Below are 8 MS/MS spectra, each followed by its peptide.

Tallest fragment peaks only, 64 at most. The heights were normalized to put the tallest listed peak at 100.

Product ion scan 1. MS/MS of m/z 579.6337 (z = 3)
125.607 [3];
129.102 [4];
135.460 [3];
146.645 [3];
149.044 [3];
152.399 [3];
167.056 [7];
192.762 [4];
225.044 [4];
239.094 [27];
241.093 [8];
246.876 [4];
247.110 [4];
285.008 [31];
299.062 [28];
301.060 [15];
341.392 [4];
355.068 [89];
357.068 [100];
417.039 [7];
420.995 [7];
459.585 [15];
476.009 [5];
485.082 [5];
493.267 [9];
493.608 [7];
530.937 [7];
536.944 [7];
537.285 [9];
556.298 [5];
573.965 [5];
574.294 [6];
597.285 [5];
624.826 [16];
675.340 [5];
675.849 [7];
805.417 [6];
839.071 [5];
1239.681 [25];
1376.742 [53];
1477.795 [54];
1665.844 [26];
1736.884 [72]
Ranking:
* AGMTHVVREPDRPGSK (90%)
Molecular formula: C72H121N25O23S
Intensity explained: 38%
Cleavages seen: 7 of 15
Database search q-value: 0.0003
Order not fixed by the main ion series: V7-R12, P13-K16
What each peak is: 1239.681 y11, 1376.742 y12, 1477.795 y13, 493.267 y13^3+, 536.944 y14^3+, 1665.844 y15, 597.285 b6, 675.340 b12^2+, 129.102 y1-H2O, 573.965 parent-NH3^3+, 1736.884 parent, 574.294 parent-NH3^3+ M+1

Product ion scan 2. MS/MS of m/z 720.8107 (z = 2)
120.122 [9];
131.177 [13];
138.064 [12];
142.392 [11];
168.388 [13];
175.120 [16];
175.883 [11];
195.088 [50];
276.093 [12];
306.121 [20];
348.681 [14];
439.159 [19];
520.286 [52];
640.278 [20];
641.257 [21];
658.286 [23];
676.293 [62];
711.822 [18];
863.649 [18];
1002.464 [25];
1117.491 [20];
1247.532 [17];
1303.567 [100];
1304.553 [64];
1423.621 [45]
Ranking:
* HGEDSQFYTSNR (90%)
Molecular formula: C60H85N19O23
Intensity explained: 36%
Cleavages seen: 5 of 11
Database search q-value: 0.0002
Protein match: CD2 antigen cytoplasmic tail-binding protein 2 homolog (LOC113496514, A0A7E5VT85)
Order not fixed by the main ion series: S5-N11
What each peak is: 175.120 y1, 1002.464 y8, 1117.491 y9, 1303.567 y11, 195.088 b2, 439.159 b4, 306.121 b3-H2O

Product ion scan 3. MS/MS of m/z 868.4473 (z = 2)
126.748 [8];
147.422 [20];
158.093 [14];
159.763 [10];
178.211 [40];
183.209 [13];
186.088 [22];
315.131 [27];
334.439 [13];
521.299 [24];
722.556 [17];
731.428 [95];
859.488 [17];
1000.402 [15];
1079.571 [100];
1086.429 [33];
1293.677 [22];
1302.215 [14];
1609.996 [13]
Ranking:
* NAEQTLGYQPLTATTK (90%)
Molecular formula: C75H122N20O27
Intensity explained: 58%
Cleavages seen: 6 of 15
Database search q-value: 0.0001
Order not fixed by the main ion series: N1-A2, Q4-L6, G7-Y8, P10-L11, T12-K16
What each peak is: 521.299 y5, 731.428 y7, 859.488 y8, 1079.571 y10, 186.088 b2, 315.131 b3, 158.093 a2

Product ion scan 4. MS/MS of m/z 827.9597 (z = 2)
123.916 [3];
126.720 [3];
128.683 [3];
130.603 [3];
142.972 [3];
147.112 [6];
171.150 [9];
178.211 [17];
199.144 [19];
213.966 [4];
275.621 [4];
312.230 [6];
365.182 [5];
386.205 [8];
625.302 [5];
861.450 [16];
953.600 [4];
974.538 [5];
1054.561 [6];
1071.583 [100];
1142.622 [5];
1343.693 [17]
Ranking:
* VVLSNAPLGSSNQQIK (90%)
Molecular formula: C71H123N21O24
Intensity explained: 78%
Cleavages seen: 7 of 15
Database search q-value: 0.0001
Protein match: Actin-related protein 2/3 complex subunit 5 (LOC113501473, A0A7E5WCI3)
Order not fixed by the main ion series: S4-N5, G9-I15
What each peak is: 147.112 y1, 861.450 y8, 974.538 y9, 1071.583 y10, 1142.622 y11, 1343.693 y13, 199.144 b2, 312.230 b3, 1054.561 y10-NH3, 171.150 a2, 386.205 int(LSNA)

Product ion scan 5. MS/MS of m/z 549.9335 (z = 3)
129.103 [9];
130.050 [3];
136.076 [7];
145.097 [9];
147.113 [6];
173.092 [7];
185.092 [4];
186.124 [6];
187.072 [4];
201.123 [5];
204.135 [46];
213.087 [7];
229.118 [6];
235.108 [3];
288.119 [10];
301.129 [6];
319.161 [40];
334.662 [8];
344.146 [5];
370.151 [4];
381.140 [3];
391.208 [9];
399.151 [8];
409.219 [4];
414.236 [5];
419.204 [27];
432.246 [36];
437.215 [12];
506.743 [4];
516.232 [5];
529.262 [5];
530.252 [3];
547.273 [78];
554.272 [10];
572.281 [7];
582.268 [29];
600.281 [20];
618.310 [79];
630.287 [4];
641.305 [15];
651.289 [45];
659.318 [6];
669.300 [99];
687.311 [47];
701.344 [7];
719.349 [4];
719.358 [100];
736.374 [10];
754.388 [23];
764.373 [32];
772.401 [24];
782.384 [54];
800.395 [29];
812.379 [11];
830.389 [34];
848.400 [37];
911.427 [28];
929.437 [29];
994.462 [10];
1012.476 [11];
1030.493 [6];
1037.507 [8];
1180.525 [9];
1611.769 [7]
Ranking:
* EGIHYSIETADLDGK (99%)
Molecular formula: C71H110N18O27
Intensity explained: 80%
Cleavages seen: 12 of 14
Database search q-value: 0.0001
Order not fixed by the main ion series: E1-G2, I3-H4
What each peak is: 147.113 y1, 204.135 y2, 319.161 y3, 432.246 y4, 547.273 y5, 618.310 y6, 719.358 y7, 848.400 y8, 187.072 b2, 437.215 b4, 600.281 b5, 687.311 b6, 800.395 b7, 929.437 b8, 1030.493 b9, 129.103 y1-H2O, 186.124 y2-H2O, 414.236 y4-H2O, 529.262 y5-H2O, 530.252 y5-NH3, 701.344 y7-H2O, 830.389 y8-H2O, 419.204 b4-H2O, 582.268 b5-H2O, 669.300 b6-H2O, 782.384 b7-H2O, 911.427 b8-H2O, 1012.476 b9-H2O, 506.743 b9-H2O^2+, 409.219 a4, 572.281 a5, 659.318 a6, 772.401 a7, 145.097 int(TA-CO), 173.092 int(TA), 201.123 int(SI), 229.118 int(DL), 288.119 int(TAD), 301.129 int(HY), 344.146 int(DLD), 136.076 imm Y

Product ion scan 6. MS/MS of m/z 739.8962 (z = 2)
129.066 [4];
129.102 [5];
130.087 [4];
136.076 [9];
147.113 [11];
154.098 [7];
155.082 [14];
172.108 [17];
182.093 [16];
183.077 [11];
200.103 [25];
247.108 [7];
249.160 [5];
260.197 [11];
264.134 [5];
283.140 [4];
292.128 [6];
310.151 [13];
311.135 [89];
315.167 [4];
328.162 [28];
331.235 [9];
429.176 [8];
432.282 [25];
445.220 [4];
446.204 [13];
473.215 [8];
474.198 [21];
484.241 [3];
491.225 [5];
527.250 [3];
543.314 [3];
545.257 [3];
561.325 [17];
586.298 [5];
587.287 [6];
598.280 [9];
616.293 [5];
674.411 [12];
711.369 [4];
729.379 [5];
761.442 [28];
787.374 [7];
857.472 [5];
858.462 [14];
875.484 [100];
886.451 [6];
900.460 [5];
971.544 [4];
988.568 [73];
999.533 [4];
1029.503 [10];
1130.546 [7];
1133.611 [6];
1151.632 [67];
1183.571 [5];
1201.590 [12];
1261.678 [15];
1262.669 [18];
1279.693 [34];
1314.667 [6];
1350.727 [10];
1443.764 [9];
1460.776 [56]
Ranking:
* QAQYINSLETALK (99%)
Molecular formula: C65H107N17O22
Intensity explained: 81%
Cleavages seen: 12 of 12
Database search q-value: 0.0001
Protein match: Nucleolar protein 9 (LOC113494430, A0A7E5VJV3)
Order not fixed by the main ion series: none
What each peak is: 147.113 y1, 260.197 y2, 331.235 y3, 432.282 y4, 561.325 y5, 674.411 y6, 761.442 y7, 875.484 y8, 988.568 y9, 1151.632 y10, 1279.693 y11, 1350.727 y12, 200.103 b2, 328.162 b3, 491.225 b4, 129.102 y1-H2O, 130.087 y1-NH3, 543.314 y5-H2O, 857.472 y8-H2O, 858.462 y8-NH3, 971.544 y9-NH3, 1133.611 y10-H2O, 1261.678 y11-H2O, 1262.669 y11-NH3, 182.093 b2-H2O, 183.077 b2-NH3, 310.151 b3-H2O, 311.135 b3-NH3, 473.215 b4-H2O, 474.198 b4-NH3, 586.298 b5-H2O, 587.287 b5-NH3, 787.374 b7-H2O, 900.460 b8-H2O, 1029.503 b9-H2O, 1130.546 b10-H2O, 1201.590 b11-H2O, 1314.667 b12-H2O, 172.108 a2, 264.134 int(QY-CO), 292.128 int(QY), 315.167 int(INS), 136.076 imm Y

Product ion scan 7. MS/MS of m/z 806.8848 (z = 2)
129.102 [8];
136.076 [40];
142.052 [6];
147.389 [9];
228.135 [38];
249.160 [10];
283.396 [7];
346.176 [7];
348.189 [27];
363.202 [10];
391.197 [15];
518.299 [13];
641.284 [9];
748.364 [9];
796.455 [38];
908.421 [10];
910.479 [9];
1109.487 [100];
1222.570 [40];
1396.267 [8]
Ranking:
* GGLYISNC[Carbamidomethyl]TEGISNK (90%)
Molecular formula: C67H109N19O25S
Intensity explained: 73%
Cleavages seen: 6 of 14
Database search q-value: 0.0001
Protein match: Retinol dehydrogenase 11-like (LOC113497866, A0A7E5VYL6)
Order not fixed by the main ion series: G1-L3, S6-N7, C8-E10, G11-I12, S13-K15
What each peak is: 348.189 y3, 518.299 y5, 908.421 y8, 1109.487 y10, 1222.570 y11, 228.135 b3, 391.197 b4, 129.102 y1-H2O, 363.202 a4, 136.076 imm Y

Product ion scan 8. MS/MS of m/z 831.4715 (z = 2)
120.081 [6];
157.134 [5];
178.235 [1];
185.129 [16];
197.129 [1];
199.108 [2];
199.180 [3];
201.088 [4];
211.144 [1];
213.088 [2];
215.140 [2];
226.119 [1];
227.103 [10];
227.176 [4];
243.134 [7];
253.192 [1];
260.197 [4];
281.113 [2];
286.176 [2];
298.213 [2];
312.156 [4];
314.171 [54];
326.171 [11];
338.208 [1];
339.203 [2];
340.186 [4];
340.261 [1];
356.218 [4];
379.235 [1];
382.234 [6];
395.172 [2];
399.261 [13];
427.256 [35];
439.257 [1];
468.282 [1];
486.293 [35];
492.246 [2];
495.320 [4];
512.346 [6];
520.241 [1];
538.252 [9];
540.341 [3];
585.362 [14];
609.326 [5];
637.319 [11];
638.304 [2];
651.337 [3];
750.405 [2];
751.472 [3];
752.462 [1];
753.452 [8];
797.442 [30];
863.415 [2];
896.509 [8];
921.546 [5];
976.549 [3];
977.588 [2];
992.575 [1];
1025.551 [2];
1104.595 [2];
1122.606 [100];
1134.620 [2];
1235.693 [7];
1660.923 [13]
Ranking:
* LAELIPEVPDVPELK (99%)
Molecular formula: C77H128N16O24
Intensity explained: 84%
Cleavages seen: 10 of 14
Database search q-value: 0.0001
Order not fixed by the main ion series: L1-A2, P9-D10, P12-E13, L14-K15
What each peak is: 260.197 y2, 486.293 y4, 585.362 y5, 797.442 y7, 896.509 y8, 1025.551 y9, 1122.606 y10, 1235.693 y11, 185.129 b2, 314.171 b3, 427.256 b4, 540.341 b5, 468.282 y4-H2O, 1104.595 y10-H2O, 157.134 a2, 286.176 a3, 399.261 a4, 512.346 a5, 197.129 int(VP), 199.108 int(PE-CO), 199.180 int(LI-CO), 201.088 int(AE), 211.144 int(IP), 213.088 int(PD), 215.140 int(EL-CO), 227.103 int(PE), 227.176 int(LI), 243.134 int(EL), 312.156 int(VPD), 326.171 int(PEV), 338.208 int(ELI-H2O), 340.186 int(IPE), 356.218 int(ELI), 439.257 int(IPEV), 538.252 int(PEVPD), 637.319 int(PEVPDV), 651.337 int(PDVPEL)

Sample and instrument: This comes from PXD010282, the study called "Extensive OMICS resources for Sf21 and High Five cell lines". Organisms in this study: Spodoptera frugiperda and Trichoplusia ni. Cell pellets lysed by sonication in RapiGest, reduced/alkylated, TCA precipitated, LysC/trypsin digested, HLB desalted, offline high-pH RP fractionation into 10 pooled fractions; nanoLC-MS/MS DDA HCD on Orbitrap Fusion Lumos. The digestion used trypsin. Where isotope peaks gave a fragment's charge, it was converted to its singly charged m/z.